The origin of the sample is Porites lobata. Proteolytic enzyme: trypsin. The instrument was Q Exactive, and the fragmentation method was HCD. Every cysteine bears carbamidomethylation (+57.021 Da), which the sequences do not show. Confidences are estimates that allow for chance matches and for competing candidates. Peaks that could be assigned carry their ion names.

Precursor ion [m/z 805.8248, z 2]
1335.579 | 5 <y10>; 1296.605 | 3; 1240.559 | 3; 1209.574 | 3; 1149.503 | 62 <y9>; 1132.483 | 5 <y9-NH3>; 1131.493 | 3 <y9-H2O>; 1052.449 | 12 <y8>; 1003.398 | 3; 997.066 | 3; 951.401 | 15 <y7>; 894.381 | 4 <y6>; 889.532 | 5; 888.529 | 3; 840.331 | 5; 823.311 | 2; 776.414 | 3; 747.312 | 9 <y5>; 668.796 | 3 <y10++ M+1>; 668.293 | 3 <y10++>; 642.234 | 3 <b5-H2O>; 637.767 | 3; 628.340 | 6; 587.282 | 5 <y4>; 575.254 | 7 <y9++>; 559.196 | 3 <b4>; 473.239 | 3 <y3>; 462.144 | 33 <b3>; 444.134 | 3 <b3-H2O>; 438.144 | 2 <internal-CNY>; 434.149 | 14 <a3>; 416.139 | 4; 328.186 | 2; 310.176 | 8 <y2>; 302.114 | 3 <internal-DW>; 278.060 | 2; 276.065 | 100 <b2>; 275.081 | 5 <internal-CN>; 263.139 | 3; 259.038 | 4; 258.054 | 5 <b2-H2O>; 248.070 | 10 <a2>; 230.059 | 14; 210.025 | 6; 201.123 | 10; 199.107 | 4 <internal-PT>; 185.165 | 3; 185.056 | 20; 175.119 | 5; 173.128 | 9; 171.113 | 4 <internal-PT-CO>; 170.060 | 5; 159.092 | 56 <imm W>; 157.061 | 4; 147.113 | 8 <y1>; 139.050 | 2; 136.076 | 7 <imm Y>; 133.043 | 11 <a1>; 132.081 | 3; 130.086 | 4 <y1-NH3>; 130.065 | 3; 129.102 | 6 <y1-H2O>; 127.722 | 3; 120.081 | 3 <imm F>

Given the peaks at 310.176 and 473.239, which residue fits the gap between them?
Measured gap 163.063 versus residue mass 163.063: a match to tyrosine (Y).

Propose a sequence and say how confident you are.
1. CDWPTGFCNYYK [0.99]

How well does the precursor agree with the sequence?
Theoretical m/z 805.8238; mass error +1.3 ppm.

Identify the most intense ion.
m/z 276.065 is assigned as b2, that is, the first 2 residues (CD), charge 1+.

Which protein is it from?
BPTI/Kunitz inhibitor domain-containing protein (PLOB_00037997, A0ABN8P6J6), residues 92 to 103.